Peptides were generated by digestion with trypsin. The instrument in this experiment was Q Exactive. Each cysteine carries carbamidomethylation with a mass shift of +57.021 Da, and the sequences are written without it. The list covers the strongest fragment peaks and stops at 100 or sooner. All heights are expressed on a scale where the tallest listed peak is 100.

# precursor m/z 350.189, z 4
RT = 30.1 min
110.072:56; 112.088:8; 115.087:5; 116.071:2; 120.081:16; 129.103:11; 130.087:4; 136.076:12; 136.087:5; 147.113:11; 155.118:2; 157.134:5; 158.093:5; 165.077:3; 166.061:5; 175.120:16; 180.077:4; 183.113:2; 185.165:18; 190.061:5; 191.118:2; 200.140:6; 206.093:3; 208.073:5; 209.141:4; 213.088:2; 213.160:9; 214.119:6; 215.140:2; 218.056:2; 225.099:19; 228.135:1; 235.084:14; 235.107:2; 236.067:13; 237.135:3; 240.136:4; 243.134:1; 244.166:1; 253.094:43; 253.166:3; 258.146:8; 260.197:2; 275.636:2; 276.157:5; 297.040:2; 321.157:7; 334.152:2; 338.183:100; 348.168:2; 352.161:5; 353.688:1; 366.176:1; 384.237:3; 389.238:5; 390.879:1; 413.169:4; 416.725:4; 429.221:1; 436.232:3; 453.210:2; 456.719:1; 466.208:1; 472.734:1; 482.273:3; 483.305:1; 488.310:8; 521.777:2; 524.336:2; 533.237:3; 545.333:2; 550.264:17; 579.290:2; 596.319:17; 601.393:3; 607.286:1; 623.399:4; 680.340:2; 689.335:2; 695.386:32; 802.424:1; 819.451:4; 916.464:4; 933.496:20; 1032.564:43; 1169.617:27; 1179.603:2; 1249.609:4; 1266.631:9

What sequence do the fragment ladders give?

The precursor ion at m/z 350.189 carries charge 4+, so its neutral mass is 1396.727 Da.

y ions: C-terminus first, starting mass water plus a proton (19.018):
y1 175.120: +156.102 = R
y2 338.183: +163.063 = Y
y3 453.210: +115.027 = D
y4 550.264: +97.054 = P
y6 819.451: +269.187 = perhaps L/I + R (order unknown)
y7 933.496: +114.045 = N
y8 1032.564: +99.068 = V
y9 1169.617: +137.053 = H
What remains between the final y ion and the whole peptide (MH+)? 228.12 = perhaps D + L/I, or E + V (order unknown)

Here is the b series, read from the N-terminus and starting from a proton (1.007):
b(n) 366.176: +365.169 = a gap, not read here
b(n) 579.290: +213.114 = perhaps G + R, or N + V (order unknown)

These singly charged ions give only part of the sequence: <228.12>HVN<269.187>PDYR.

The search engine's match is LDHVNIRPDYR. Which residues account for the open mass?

228.12 Da is LD, whose residues add up to 228.111.
269.187 Da is IR, whose residues add up to 269.185.
Total: 1396.721 Da calculated, 1396.727 Da from the precursor.

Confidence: 99%
Fragment annotation: immonium H = 110.072, immonium R-NH3 = 112.088, immonium Y = 136.076, y1-NH3 = 158.093, y1 = 175.120, internal-NI-CO = 200.140, internal-HV-CO = 209.141, internal-PD = 213.088, internal-VN = 214.119, internal-DH-CO = 225.099, internal-NI = 228.135, internal-HV = 237.135, internal-DH = 253.094, y4++ = 275.636, y2-NH3 = 321.157, y2 = 338.183, b3-H2O = 348.168, internal-DHV = 352.161, y5++ = 353.688, b3 = 366.176, internal-NIR = 384.237, y3 = 453.210, internal-DHVN = 466.208, internal-IRPD = 482.273, internal-VNIR = 483.305, b9-H2O++ = 521.777, y4-NH3 = 533.237, y4 = 550.264, b5 = 579.290, y5-NH3 = 689.335, y6-NH3 = 802.424, y6 = 819.451, y7-NH3 = 916.464, y7 = 933.496, y8 = 1032.564, y9 = 1169.617, y10-H2O = 1266.631